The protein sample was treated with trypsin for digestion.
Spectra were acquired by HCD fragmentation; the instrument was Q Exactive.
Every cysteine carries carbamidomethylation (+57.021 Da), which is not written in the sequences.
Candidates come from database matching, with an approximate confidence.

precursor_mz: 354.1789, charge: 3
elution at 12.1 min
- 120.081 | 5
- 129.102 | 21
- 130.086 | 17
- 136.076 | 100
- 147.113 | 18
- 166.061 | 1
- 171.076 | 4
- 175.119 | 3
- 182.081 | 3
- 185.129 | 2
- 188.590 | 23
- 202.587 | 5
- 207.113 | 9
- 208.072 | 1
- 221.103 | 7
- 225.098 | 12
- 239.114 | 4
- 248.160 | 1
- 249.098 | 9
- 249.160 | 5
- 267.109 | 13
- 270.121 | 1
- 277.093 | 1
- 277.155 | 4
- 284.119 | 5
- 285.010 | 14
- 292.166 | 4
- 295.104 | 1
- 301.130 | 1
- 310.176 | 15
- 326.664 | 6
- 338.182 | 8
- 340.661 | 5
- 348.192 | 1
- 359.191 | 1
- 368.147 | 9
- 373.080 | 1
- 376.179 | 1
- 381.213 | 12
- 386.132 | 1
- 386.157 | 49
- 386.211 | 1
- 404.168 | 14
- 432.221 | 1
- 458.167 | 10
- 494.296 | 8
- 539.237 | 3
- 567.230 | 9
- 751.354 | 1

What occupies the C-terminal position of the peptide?
K (lysine).

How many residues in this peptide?
8 residues long.

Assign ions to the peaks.
mz,ion
147.113,y1 +K
310.176,y2 +Y
381.213,y3 +A
494.296,y4 +L
267.109,b2 +HE
404.168,b3 +H
202.587,b3++
567.230,b4 +Y
284.119,b4++
340.661,b5++ +L
751.354,b6 +A
376.179,b6++
129.102,y1-H2O
130.086,y1-NH3
292.166,y2-H2O
249.098,b2-H2O
386.157,b3-H2O
239.114,a2
539.237,a4
185.129,internal LA
249.160,internal YL-CO
277.155,internal YL
301.130,internal HY
348.192,internal YLA
136.076,imm Y

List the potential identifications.
HEHYLAYK
Match confidence: 99%

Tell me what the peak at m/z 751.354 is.
That's b6 at m/z 751.354, in other words the first 6 residues (HEHYLA), charge 1+.